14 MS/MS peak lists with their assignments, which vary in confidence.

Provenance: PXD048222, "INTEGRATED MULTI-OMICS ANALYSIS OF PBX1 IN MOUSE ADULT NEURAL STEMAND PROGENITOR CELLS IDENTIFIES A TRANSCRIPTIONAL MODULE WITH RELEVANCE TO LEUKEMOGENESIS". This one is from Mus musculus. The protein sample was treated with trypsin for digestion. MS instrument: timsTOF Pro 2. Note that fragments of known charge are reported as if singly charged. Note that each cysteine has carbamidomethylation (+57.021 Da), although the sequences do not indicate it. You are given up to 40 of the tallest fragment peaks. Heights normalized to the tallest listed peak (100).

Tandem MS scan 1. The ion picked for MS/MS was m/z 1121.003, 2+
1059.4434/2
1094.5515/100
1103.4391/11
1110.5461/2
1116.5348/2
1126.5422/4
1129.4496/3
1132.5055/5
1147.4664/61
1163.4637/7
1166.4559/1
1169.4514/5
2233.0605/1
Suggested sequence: NEDPTYEPNSPEEKAVFM[Oxidation]K
ID confidence: 60%
Close rivals: other (confidence 40%)
Fragment assignments: y9 at 1094.55; b10 at 1147.47; b10-H2O at 1129.45

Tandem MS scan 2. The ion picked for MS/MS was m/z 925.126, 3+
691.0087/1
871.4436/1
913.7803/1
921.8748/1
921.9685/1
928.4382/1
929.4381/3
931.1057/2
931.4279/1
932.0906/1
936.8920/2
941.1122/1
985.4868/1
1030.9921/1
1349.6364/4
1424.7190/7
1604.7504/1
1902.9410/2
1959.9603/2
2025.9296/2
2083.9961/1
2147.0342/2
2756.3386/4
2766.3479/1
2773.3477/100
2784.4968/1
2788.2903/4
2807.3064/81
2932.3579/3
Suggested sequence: LHMAQHYQSGPVPGTAINGTLPLSHM[Oxidation]
ID confidence: 60%
Close rivals: other (confidence 40%)
Fragment assignments: y8 at 871.44; y9 at 985.49; y14 at 1424.72; b12 at 1349.64; b15 at 1604.75; b18 at 1902.94; b19 at 1959.96; b20++ at 1030.99; parent at 2773.35

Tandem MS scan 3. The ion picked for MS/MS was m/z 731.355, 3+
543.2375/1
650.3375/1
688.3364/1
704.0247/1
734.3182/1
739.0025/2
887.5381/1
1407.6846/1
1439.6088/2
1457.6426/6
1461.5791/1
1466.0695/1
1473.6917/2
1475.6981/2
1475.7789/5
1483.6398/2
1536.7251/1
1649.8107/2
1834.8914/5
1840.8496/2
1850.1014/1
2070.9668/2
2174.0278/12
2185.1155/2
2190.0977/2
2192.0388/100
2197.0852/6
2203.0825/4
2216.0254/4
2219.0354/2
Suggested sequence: EDINAIEM[Oxidation]EEDKRDLISR
ID confidence: 90%
Fragment assignments: y7 at 887.54; y11 at 1407.68; y12 at 1536.73; y13 at 1649.81; y15 at 1834.89; y17+++ at 688.34; b5 at 543.24; parent at 2192.04

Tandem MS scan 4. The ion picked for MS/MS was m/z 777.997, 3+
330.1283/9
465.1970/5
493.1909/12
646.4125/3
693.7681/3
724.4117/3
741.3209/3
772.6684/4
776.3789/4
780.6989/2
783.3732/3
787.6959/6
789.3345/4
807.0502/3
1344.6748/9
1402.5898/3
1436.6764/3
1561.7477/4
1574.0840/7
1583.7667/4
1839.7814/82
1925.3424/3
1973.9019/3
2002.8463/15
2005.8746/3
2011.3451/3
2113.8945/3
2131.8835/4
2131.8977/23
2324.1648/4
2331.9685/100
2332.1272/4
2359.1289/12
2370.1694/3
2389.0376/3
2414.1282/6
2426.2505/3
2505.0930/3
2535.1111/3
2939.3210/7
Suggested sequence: AEEYPEEAEEREESTSGFDK
ID confidence: 60%
Close rivals: other (confidence 40%)
Fragment assignments: y16 at 1839.78; y17 at 2002.85; y18 at 2131.90; b3 at 330.13; b4 at 493.19; a4 at 465.20; parent at 2331.97

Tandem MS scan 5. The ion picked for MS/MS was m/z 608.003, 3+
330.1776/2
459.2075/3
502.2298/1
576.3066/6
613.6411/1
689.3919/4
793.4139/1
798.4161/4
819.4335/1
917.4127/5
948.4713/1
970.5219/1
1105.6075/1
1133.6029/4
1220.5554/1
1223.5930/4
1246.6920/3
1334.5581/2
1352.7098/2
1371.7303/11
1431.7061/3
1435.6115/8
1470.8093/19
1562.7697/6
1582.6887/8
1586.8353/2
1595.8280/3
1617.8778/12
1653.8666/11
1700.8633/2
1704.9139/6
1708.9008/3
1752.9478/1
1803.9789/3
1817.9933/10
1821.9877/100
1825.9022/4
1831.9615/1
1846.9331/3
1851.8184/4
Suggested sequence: LLSHPFLSTHLGSSVAR
ID confidence: 90%
Fragment assignments: y6 at 576.31; y7 at 689.39; y13 at 1371.73; y15 at 1595.83; y15++ at 798.42; y16 at 1708.90; b10 at 1133.60; b11 at 1246.69; a10 at 1105.61; parent at 1821.99

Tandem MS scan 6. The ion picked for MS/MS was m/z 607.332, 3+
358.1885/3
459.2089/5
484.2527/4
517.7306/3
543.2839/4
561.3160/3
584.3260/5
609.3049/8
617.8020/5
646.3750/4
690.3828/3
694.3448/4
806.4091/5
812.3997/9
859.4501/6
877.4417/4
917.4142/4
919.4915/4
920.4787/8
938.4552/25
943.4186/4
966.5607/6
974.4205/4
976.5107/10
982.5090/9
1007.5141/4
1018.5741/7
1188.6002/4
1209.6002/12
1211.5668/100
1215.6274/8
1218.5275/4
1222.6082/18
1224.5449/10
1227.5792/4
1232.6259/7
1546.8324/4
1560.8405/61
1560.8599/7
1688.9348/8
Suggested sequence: MKPALFNVLCEIKEK
ID confidence: 90%
Fragment assignments: y5 at 646.38; y6 at 806.41; y7 at 919.49; y13 at 1560.84; y14 at 1688.93

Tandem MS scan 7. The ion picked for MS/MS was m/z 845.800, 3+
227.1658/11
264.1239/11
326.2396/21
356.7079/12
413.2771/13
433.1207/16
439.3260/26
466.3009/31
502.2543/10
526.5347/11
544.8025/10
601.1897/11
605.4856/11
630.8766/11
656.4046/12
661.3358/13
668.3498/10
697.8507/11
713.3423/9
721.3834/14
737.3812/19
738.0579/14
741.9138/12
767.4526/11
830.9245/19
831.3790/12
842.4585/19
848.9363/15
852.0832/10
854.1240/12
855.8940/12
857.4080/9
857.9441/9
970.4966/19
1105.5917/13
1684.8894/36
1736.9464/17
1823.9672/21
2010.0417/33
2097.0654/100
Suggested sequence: ILVISADSGM[Oxidation]IEPVVNAVSIHQVK
ID confidence: 60%
Close rivals: other (confidence 40%)
Fragment assignments: y16 at 1736.95; y17 at 1823.97; y19 at 2010.04; y20 at 2097.07; y21++ at 1105.59; b3 at 326.24; b4 at 439.33; internal LVIS at 413.28

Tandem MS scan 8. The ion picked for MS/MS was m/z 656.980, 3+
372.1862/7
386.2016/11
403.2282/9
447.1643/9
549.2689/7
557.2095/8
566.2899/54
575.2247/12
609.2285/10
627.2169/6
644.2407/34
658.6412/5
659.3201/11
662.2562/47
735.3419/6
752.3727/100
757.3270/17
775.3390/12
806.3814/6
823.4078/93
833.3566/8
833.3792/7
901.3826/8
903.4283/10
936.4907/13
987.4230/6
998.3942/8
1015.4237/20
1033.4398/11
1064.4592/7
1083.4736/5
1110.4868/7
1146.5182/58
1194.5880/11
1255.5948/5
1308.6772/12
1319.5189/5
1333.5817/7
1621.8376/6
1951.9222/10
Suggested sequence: MAVDISESEAIESGFDIR
ID confidence: 60%
Close rivals: other (confidence 40%)
Fragment assignments: y3 at 403.23; y7 at 823.41; y8 at 936.49; b8 at 833.38; b10 at 1033.44; b11 at 1146.52; y3-NH3 at 386.20; y7-NH3 at 806.38; b10-H2O at 1015.42

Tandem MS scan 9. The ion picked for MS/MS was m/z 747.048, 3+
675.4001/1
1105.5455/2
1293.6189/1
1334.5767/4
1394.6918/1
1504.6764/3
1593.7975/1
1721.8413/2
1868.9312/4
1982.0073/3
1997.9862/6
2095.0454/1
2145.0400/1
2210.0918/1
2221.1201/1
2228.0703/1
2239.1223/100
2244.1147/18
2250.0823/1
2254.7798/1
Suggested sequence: AWLFQHLTHPYPSEEQKK
ID confidence: 90%
Fragment assignments: y9 at 1105.55; y13 at 1593.80; y14 at 1721.84; y15 at 1868.93; y16 at 1982.01; b11 at 1394.69; parent at 2239.12

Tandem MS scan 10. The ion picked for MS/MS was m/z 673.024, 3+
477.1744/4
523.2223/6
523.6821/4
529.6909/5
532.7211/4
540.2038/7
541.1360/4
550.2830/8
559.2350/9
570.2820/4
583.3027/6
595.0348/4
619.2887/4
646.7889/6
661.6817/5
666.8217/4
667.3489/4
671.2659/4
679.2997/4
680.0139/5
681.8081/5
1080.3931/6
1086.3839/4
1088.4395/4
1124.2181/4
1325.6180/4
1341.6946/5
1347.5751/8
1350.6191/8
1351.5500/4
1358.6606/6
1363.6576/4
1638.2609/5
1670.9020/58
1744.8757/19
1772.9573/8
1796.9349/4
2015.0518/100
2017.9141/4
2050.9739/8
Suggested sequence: ASSTPSEASSTALVQKPVTR
ID confidence: 60%
Close rivals: other (confidence 40%)
Fragment assignments: y16 at 1670.90; parent-NH3+++ at 667.35

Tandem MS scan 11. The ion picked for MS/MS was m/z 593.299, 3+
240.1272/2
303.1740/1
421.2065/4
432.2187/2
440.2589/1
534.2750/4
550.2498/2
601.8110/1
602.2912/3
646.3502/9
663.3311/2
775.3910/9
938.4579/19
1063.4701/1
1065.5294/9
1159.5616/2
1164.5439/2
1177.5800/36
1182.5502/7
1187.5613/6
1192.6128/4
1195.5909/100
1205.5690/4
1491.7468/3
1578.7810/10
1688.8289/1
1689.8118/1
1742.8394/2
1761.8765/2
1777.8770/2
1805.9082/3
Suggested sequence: AQSGTDSSPEHKIPAPR
ID confidence: 60%
Close rivals: other (confidence 40%)
Fragment assignments: y4 at 440.26; y14 at 1491.75; y15 at 1578.78; y16-H2O at 1688.83; y16-NH3 at 1689.81; parent at 1777.88

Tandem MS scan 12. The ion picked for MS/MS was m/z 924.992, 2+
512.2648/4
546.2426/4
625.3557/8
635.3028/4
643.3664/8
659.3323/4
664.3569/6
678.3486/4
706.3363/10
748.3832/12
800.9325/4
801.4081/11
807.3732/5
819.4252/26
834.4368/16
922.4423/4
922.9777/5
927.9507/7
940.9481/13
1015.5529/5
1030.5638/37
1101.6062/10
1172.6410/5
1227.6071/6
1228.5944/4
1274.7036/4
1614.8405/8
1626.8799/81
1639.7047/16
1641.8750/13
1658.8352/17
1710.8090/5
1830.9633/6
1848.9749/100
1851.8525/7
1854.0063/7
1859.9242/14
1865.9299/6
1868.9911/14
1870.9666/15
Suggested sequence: ILDSFTAAPVPM[Oxidation]STAALK
ID confidence: 60%
Close rivals: other (confidence 40%)
Fragment assignments: y8 at 834.44; y10 at 1030.56; y11 at 1101.61; y12 at 1172.64; b7 at 748.38; b8 at 819.43; b10 at 1015.55; b6-H2O at 659.33; b8-H2O at 801.41; parent at 1848.97

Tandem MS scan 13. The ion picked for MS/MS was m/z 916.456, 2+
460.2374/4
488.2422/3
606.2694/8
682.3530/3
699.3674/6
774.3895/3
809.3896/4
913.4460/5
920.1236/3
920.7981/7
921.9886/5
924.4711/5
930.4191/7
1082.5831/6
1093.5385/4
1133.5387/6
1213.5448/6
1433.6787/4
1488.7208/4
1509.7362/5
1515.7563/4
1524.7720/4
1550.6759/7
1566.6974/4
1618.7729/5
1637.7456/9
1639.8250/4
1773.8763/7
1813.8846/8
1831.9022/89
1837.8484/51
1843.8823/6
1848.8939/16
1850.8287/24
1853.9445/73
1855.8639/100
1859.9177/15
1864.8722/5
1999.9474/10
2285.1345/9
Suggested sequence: TIEQNLSNINVSEADGK
ID confidence: 90%
Fragment assignments: y6 at 606.27; y11 at 1133.54; y14 at 1488.72; y15++ at 809.39; b6 at 699.37; parent at 1831.90

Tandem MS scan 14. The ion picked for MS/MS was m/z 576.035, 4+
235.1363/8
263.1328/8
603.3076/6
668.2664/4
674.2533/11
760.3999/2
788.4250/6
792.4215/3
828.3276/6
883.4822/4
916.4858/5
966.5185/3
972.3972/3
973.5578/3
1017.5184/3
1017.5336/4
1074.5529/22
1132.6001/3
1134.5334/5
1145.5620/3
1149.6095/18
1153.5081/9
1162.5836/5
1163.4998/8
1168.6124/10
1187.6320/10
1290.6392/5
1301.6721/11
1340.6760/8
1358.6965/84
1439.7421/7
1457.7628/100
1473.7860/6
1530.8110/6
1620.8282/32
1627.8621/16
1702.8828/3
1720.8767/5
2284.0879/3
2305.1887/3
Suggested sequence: SPQCSNPGLCVQPHHIGVSVK
ID confidence: 60%
Close rivals: other (confidence 40%)
Fragment assignments: y9 at 973.56; y13 at 1473.79; y14 at 1530.81; y15 at 1627.86; b6 at 674.25; b8 at 828.33